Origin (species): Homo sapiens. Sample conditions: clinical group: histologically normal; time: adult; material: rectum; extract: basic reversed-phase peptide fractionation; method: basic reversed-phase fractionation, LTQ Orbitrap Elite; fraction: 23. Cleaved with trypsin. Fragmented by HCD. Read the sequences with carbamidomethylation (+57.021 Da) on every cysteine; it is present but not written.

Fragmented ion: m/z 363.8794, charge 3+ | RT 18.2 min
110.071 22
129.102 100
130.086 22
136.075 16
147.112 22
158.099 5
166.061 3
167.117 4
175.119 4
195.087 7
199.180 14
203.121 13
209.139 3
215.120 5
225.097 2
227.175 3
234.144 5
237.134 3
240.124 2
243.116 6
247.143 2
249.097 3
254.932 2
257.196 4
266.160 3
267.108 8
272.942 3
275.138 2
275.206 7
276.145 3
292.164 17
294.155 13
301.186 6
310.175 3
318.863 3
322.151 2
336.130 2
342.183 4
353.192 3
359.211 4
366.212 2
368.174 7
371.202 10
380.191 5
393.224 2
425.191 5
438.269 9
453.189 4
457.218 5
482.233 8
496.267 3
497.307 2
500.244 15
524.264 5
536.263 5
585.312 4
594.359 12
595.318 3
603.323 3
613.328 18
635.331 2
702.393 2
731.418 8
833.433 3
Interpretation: KMVHGVYKK, 0.99
PTMs: none
Formula: C50H84N14O11S
Calculated monoisotopic mass: 1088.6165 Da
Precursor mass error: -0.1 ppm
Protein match: NADH dehydrogenase [ubiquinone] 1 beta subcomplex subunit 6 (NDUFB6, O95139)
Fragment ions: 147.112: y1, 275.206: y2, 438.269: y3, 594.359: y5, 731.418: y6, 366.212: y6++, 359.211: b3, 496.267: b4, 129.102: y1-H2O, 130.086: y1-NH3, 257.196: y2-H2O, 243.116: b2-NH3, 342.183: b3-NH3, 240.124: b4-NH3++, 536.263: b5-NH3, 635.331: b6-NH3, 294.155: int. VHG, 368.174: int. MVH, 393.224: int. VHGV, 457.218: int. HGVY, 110.071: imm H, 136.075: imm Y